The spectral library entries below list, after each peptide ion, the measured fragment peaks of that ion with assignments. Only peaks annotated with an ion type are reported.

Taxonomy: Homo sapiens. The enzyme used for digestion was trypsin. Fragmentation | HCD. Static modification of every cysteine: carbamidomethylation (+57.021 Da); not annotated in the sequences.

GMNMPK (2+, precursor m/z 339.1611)
129.10(212) [y1-H2O]
147.11(113) [y1]
161.08(403) [a2]
189.07(115) [b2]
226.16(248) [y2-H2O]
244.17(1000) [y2]
303.12(65) [b3]
375.21(74) [y3]
472.23(218) [y4-NH3]
489.25(516) [y4]
Assignment confidence: high, 90%